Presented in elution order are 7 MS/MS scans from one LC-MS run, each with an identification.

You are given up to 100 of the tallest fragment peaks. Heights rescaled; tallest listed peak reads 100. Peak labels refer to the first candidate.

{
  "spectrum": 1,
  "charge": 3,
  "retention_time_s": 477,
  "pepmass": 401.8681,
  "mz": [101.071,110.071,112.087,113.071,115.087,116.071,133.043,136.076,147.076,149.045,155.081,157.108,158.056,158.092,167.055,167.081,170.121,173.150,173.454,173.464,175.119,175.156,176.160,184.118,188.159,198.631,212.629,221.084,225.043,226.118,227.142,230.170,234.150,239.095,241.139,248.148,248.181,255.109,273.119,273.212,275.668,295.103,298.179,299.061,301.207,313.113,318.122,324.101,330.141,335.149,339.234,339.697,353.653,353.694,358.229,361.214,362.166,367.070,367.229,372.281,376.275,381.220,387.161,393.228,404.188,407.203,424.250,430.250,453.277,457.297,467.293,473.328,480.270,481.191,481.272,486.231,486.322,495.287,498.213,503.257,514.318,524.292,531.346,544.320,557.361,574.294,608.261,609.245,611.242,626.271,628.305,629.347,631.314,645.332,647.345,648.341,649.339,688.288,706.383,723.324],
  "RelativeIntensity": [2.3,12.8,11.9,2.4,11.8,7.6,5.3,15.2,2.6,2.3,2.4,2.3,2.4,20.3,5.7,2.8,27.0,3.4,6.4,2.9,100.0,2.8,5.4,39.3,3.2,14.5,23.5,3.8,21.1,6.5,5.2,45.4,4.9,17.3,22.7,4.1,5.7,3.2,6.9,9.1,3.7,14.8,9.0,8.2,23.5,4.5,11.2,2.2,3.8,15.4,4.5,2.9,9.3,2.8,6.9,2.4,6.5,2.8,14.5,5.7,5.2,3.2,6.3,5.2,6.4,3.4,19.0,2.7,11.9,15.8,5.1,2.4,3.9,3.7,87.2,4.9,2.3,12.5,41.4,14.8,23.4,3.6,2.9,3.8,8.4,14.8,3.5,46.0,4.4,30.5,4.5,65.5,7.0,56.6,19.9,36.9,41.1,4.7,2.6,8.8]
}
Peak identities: y1 +R (175.119), y2 +C[Carbamidomethyl] (335.149), y3 +Y (498.213), y4 +Q (626.271), y5 +P (723.324), y5++ (362.166), b1 +[TMT6plex]-H (367.229), b1++ (184.118), b2 +G (424.250), b2++ (212.629), b3 +G (481.272), b3++ (241.139), b5 +PQ (706.383), b5++ (353.694), y1-H2O (157.108), y1-NH3 (158.092), y2-NH3 (318.122), y3-NH3 (481.191), y4-H2O (608.261), y4-NH3 (609.245), y5-NH3++ (353.653), a1 (339.234), a3 (453.277), int GP (155.081), int PQ (226.118), int YC[Carbamidomethyl] (324.101), imm. Q (101.071), imm. H (110.071), imm. R-NH3 (112.087), imm. C(cam) (133.043), imm. Y (136.076), intact tag (230.170)
Shortlist:
1. [TMT6plex]-HGGPQYC[Carbamidomethyl]R | firm, 99%
Mass error: +0.6 ppm; Explained intensity: 49%; From protein: Prostaglandin E synthase (PTGES, O14684); Order not fixed by the main ion series: none

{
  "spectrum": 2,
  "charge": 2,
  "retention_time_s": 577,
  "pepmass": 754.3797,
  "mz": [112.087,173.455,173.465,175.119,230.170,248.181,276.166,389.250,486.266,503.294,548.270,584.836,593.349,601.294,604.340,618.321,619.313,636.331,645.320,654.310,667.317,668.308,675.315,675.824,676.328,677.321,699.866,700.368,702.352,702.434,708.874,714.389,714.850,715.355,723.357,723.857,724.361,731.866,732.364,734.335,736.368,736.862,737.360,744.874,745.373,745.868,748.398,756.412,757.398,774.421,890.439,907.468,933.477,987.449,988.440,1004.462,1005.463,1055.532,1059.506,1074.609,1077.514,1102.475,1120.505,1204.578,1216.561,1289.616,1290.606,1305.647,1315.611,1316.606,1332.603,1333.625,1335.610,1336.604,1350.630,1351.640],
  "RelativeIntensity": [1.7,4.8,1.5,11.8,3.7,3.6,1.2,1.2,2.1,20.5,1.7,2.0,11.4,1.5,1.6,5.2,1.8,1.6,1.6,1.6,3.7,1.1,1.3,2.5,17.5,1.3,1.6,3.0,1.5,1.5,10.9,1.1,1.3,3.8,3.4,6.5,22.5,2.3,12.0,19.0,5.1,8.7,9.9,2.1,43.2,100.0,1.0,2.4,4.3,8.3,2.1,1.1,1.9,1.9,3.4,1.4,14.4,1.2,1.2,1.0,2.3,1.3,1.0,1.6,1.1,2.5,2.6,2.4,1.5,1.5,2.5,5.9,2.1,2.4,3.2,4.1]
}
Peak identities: y1 +R (175.119), y2 +T (276.166), y3 +L (389.250), y4 +N (503.294), y5 +D (618.321), y6 +R (774.421), y9 +C[Carbamidomethyl]AD (1120.505), b3 +[TMT6plex]-GTC[Carbamidomethyl] (548.270), b4 +A (619.313), b5 +D (734.335), b6 +R (890.439), b7 +D (1005.463), b10 +NLT (1333.625), b10++ (667.317), y4-NH3 (486.266), y6-H2O (756.412), y6-NH3 (757.398), b4-H2O (601.294), b7-H2O (987.449), b7-NH3 (988.440), b8-NH3 (1102.475), b10-H2O (1315.611), b10-NH3 (1316.606), a10 (1305.647), p-H2O++ (745.373), p-NH3++ (745.868), imm. R-NH3 (112.087), intact tag (230.170)
Shortlist:
1. [TMT6plex]-GTC[Carbamidomethyl]ADRDNLTR | firm, 99%
Mass error: +2.4 ppm; Explained intensity: 59%; From protein: Caspase-6 (CASP6, P55212); Order not fixed by the main ion series: G1-T2

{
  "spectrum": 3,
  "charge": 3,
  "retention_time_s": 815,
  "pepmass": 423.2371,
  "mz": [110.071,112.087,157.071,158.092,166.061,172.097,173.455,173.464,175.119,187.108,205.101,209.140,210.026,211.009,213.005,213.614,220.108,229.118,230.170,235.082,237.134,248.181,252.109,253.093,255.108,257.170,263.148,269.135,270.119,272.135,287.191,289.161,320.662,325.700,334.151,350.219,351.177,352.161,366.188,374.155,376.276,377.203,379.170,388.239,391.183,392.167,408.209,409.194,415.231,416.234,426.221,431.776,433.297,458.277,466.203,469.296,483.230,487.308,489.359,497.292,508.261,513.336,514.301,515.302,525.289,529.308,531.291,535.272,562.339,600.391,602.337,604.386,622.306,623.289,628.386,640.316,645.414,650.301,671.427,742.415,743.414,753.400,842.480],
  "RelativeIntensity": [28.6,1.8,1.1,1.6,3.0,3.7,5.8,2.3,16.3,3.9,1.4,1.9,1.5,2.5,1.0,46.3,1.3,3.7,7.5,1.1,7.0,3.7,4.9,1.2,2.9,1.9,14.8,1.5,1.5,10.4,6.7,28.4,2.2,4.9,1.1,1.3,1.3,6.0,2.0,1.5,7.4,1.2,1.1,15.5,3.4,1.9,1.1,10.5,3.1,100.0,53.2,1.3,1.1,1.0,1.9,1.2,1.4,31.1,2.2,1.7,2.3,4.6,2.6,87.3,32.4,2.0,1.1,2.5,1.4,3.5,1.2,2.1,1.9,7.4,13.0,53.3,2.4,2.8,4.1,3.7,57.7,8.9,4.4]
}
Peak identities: y1 +R (175.119), y2 +N (289.161), y3 +H (426.221), y3++ (213.614), y4 +V (525.289), y4++ (263.148), y5 +D (640.316), y5++ (320.662), y6 +I (753.400), y6++ (377.203), b1 +[TMT6plex]-G (287.191), b2 +E (416.234), b3 +V (515.302), b4 +I (628.386), b5 +D (743.414), b6 +V (842.480), y1-NH3 (158.092), y2-NH3 (272.135), y3-H2O (408.209), y3-NH3 (409.194), y3-NH3++ (205.101), y4-NH3 (508.261), y5-H2O (622.306), y5-NH3 (623.289), b3-H2O (497.292), a2 (388.239), a3 (487.308), a4 (600.391), int VH-CO (209.140), int EV (229.118), int VH (237.134), int HN (252.109), int VHN (351.177), int DVH (352.161), int DVHN (466.203), imm. H (110.071), imm. R-NH3 (112.087), intact tag (230.170)
Shortlist:
1. [TMT6plex]-GEVIDVHNR | firm, 99%
Mass error: +0.9 ppm; Explained intensity: 86%; Order not fixed by the main ion series: none

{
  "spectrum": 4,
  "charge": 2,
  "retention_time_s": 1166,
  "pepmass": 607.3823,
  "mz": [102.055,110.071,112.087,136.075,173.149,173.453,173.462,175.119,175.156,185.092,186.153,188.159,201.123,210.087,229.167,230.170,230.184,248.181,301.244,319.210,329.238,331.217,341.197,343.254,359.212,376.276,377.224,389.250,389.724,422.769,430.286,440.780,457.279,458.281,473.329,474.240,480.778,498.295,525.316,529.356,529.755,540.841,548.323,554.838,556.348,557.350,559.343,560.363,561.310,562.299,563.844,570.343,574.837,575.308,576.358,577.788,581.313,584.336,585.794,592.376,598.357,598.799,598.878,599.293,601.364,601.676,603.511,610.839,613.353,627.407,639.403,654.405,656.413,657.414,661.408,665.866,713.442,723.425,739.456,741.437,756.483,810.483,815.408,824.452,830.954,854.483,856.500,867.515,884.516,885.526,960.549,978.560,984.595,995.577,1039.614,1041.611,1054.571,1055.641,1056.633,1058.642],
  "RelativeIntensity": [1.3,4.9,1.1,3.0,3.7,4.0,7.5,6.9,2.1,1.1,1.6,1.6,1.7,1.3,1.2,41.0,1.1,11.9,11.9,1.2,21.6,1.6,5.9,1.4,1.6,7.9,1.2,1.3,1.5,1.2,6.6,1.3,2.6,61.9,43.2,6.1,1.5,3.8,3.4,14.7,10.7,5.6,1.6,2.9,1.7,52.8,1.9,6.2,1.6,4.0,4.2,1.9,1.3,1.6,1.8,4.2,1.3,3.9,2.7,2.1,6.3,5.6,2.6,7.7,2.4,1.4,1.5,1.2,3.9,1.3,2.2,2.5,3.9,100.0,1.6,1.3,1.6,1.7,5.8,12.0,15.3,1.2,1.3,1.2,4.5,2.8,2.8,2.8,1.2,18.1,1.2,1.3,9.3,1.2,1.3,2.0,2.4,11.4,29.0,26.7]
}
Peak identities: y1 +K[TMT6plex] (376.276), y2 +P (473.329), y3 +S (560.363), y4 +P (657.414), y5 +V (756.483), y6 +E (885.526), b1 +[TMT6plex]-V (329.238), b2 +E (458.281), b3 +V (557.350), b4 +P (654.405), b5 +S (741.437), y4-H2O (639.403), y5-NH3 (739.456), y6-H2O (867.515), b5-H2O (723.425), a1 (301.244), a2 (430.286), a3 (529.356), a5 (713.442), int PS (185.092), imm. E (102.055), intact tag (230.170)
Shortlist:
1. [TMT6plex]-VEVPSPK[TMT6plex] | firm, 99%
Mass error: +1.4 ppm; Explained intensity: 60%; From protein: Enkurin (ENKUR, Q8TC29); Order not fixed by the main ion series: none

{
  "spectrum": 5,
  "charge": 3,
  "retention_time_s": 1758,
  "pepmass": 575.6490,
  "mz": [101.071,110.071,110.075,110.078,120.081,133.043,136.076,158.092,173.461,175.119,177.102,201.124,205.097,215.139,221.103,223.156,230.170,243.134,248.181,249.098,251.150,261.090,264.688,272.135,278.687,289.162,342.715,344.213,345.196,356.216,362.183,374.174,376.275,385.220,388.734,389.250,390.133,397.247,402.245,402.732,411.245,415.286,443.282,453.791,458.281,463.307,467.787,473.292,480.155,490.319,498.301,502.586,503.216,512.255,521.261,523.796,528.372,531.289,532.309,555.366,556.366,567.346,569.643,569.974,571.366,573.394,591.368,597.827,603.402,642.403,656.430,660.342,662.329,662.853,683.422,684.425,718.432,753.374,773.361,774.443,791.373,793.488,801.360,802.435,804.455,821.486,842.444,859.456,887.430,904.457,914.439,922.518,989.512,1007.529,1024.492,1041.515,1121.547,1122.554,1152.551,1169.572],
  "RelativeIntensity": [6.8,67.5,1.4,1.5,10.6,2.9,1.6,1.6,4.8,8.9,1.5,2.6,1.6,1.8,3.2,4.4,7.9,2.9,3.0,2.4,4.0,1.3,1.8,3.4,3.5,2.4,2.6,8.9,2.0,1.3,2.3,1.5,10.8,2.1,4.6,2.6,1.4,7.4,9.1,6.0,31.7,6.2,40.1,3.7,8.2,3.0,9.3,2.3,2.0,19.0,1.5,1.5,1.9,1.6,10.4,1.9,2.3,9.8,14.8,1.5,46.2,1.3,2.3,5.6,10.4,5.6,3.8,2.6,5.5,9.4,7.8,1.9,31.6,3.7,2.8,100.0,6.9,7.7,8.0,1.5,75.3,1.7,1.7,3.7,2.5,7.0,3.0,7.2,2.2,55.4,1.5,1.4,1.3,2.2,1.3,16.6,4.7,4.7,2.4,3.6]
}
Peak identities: y1 +R (175.119), y2 +N (289.162), y3 +L (402.245), y4 +E (531.289), y5 +M (662.329), y6 +E (791.373), y7 +L (904.457), y8 +H (1041.515), y8++ (521.261), y9 +Q (1169.572), b1 +[TMT6plex]-N (344.213), b2 +V (443.282), b3 +I (556.366), b4 +Q (684.425), b5 +H (821.486), b5++ (411.245), b6++ +L (467.787), b7++ +E (532.309), b8++ +M (597.827), y1-NH3 (158.092), y2-NH3 (272.135), y3-NH3 (385.220), y6-H2O (773.361), y7-NH3 (887.430), y8-NH3 (1024.492), y8-H2O++ (512.255), y9-NH3 (1152.551), b5-NH3 (804.455), b5-NH3++ (402.732), b7-NH3++ (523.796), a2 (415.286), a3 (528.372), a4 (656.430), a5 (793.488), p-H2O+++ (569.643), p-NH3+++ (569.974), int LE-CO (215.139), int HL-CO (223.156), int LE (243.134), int HL (251.150), int EM (261.090), int LEM (374.174), int EME (390.133), int LEME (503.216), imm. Q (101.071), imm. H (110.071), intact tag (230.170)
Shortlist:
1. [TMT6plex]-NVIQHLEMELNR | firm, 99%
Mass error: +0.5 ppm; Explained intensity: 75%; From protein: Kinesin heavy chain isoform 5C (KIF5C, O60282); Order not fixed by the main ion series: none
Likely interfering peptide: [TMT6plex]-DIIAC[Carbamidomethyl]GFDINK[TMT6plex] (3+), giving y1 (376.275), b2 (458.281), y2 (490.319), b3 (571.366), y3 (603.402), b4 (642.403), y4 (718.432), b5 (802.435), b6 (859.456), y6 (922.518), b8 (1121.547)

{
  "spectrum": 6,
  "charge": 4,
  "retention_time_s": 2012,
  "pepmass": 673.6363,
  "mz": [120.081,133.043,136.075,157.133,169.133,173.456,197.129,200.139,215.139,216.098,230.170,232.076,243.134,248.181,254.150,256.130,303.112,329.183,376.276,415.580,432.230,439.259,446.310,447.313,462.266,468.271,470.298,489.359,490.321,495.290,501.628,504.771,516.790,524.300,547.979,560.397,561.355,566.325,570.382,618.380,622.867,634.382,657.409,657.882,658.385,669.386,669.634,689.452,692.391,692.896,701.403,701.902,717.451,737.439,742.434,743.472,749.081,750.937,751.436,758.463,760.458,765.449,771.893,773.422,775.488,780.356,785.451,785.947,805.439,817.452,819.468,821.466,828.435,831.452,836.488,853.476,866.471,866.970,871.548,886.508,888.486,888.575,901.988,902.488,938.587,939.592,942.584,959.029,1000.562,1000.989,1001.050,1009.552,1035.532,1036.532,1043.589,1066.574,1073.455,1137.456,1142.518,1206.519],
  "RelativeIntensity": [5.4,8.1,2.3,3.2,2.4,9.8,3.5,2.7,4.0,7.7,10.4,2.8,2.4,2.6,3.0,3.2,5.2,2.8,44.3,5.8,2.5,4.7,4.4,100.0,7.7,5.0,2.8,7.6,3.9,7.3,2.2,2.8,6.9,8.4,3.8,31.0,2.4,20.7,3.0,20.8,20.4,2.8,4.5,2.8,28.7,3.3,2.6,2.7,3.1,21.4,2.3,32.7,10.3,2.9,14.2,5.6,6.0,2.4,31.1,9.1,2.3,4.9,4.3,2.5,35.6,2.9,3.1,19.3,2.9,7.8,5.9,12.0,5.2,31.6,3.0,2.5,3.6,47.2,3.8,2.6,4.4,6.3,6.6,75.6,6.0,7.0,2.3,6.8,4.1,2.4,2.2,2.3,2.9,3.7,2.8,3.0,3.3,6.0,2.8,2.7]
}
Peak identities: y1 +K[TMT6plex] (376.276), y2 +A (447.313), y3 +I (560.397), y5 +TN (775.488), y6 +I (888.575), b2 +[TMT6plex]-SD (432.230), b5++ +NK[TMT6plex]E (516.790), b6++ +V (566.325), b7++ +L (622.867), b8++ +A (658.385), b9++ +S (701.902), b10++ +V (751.436), b11++ +C[Carbamidomethyl] (831.452), b12++ +A (866.970), b13++ +A (902.488), b14++ +I (959.029), b15++ +T (1009.552), b16++ +N (1066.574), y4-NH3 (657.409), y5-NH3 (758.463), y6-NH3 (871.548), y7-NH3 (942.584), b4-NH3 (886.508), b9-H2O++ (692.896), b10-H2O++ (742.434), b15-NH3++ (1001.050), p-NH3++++ (669.386), int IT-H2O (197.129), int IT (215.139), int TN (216.098), int C[Carbamidomethyl]A (232.076), int C[Carbamidomethyl]AA (303.112), int ITN (329.183), imm. C(cam) (133.043), intact tag (230.170), p-NH3++++ M+1 (669.634)
Shortlist:
1. [TMT6plex]-SDNK[TMT6plex]EVLASVC[Carbamidomethyl]AAITNIAK[TMT6plex] | firm, 99%
Mass error: -3.1 ppm; Explained intensity: 67%; From protein: Outer dynein arm-docking complex subunit 2 (ODAD2, Q5T2S8); Order not fixed by the main ion series: S1-D2, N3-E5

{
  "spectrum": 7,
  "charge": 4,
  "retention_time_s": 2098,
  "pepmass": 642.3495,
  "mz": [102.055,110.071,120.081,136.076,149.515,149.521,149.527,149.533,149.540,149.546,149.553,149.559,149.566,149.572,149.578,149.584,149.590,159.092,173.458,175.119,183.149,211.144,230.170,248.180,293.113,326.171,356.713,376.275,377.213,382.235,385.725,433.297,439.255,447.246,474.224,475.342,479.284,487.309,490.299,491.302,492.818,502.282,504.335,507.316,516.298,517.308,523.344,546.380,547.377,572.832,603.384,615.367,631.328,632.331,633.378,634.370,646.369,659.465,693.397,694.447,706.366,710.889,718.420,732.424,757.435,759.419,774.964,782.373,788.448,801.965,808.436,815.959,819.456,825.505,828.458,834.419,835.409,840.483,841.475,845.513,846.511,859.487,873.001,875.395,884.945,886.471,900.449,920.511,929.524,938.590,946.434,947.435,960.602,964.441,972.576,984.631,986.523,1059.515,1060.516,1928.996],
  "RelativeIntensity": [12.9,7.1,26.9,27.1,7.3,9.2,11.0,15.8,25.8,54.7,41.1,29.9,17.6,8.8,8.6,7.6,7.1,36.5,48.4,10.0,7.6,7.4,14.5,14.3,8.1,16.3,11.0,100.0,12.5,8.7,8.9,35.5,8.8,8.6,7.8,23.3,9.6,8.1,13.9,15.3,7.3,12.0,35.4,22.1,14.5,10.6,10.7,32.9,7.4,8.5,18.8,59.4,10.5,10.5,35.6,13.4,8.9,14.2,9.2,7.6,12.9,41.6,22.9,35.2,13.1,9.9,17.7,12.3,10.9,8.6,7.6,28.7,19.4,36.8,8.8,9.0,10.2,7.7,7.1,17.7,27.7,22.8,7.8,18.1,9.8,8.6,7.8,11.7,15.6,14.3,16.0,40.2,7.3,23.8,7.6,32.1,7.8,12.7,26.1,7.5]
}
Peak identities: y1 +K[TMT6plex] (376.275), y2 +Q (504.335), y3 +E (633.378), y4 +W (819.456), b3 +[TMT6plex]-QGS (502.282), b4 +L (615.367), b6 +PL (825.505), b7 +L (938.590), y2-NH3 (487.309), imm. E (102.055), imm. Y (136.076), imm. W (159.092), intact tag (230.170)
Shortlist:
1. [TMT6plex]-QGSLPLLGQC[Carbamidomethyl]LTSYWEQK[TMT6plex] | good, 90%
Mass error: +0.9 ppm; Explained intensity: 23%; From protein: L-fucose kinase (FCSK, Q8N0W3); Order not fixed by the main ion series: Q1-S3, P5-L6, G8-Y14

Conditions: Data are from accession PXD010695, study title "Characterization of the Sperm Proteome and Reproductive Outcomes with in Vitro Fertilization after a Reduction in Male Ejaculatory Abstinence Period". The analysed material came from Homo sapiens. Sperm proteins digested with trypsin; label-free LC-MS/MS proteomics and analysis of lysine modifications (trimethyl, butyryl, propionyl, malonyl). Recorded for this sample: material: sperm from semen; clinical group: normal. Digestion of the proteins employed trypsin. Setup: Orbitrap Fusion, HCD.